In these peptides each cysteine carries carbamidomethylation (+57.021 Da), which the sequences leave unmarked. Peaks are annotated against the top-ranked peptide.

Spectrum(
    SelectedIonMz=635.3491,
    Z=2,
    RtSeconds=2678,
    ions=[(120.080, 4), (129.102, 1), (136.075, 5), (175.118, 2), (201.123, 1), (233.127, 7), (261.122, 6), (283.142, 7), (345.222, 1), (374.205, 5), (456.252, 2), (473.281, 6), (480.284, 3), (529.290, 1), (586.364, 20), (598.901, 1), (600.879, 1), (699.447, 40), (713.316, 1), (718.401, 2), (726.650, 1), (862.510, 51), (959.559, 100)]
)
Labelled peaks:
m/z 175.118: y1
m/z 345.222: y3
m/z 473.281: y4
m/z 586.364: y5
m/z 699.447: y6
m/z 862.510: y7
m/z 959.559: y8
m/z 480.284: y8^2
m/z 456.252: y4-17
m/z 283.142: a2
m/z 233.127: internal YP-28
m/z 261.122: internal YP
m/z 374.205: internal PYL
m/z 120.080: immonium F
m/z 136.075: immonium Y
ID: FYPYLIQGLR, 99%
Modifications: none; Elemental formula: C63H92N14O14; Error: -6.4 ppm; Matched intensity: 96%; Order not shown by the fragments: F1-Y2, G8-L9

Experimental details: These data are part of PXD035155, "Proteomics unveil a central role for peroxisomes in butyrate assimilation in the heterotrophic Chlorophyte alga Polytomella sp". The sample was obtained from Polytomella sp. SAG 198.80. Sample details: strain: SAG 198.80; material: cells; medium: HAP medium with acetate (1 gC/L); time: exponential growth phase. Enzyme used for proteolysis: trypsin. Instrument | Q Exactive HF.